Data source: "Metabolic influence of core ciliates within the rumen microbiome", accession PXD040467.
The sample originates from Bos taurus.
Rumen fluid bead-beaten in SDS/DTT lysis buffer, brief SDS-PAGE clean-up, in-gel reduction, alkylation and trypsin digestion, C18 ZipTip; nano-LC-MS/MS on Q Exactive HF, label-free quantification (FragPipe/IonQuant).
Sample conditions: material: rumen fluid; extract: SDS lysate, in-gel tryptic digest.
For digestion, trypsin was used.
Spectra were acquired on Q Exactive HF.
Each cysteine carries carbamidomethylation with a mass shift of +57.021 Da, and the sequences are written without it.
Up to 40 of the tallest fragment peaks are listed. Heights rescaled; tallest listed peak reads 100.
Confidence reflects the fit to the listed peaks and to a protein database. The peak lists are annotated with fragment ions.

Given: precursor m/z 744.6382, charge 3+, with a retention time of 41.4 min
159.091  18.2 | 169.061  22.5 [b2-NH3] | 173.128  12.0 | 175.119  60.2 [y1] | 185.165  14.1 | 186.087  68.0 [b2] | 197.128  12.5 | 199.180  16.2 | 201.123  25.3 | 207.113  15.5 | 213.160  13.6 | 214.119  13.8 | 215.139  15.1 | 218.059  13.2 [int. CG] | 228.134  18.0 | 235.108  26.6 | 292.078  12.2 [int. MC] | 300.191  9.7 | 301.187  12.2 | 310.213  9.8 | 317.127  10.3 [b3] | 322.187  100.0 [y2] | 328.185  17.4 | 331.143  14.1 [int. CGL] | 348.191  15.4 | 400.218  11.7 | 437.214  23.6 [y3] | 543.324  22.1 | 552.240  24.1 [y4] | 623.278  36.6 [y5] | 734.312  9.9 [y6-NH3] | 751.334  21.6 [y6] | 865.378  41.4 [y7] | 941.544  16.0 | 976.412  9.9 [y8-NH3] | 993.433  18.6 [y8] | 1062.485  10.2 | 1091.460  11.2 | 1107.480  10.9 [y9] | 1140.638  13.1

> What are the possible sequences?
GQMCGLCGNFNQNQADDFR
P(correct): 99%
Looks chimeric with: AYIAQGEVIPVATR, 2+, precursor 744.41. Ions: b2 235.108, b3 348.191, y5 543.324, y9 941.544, y11 1140.638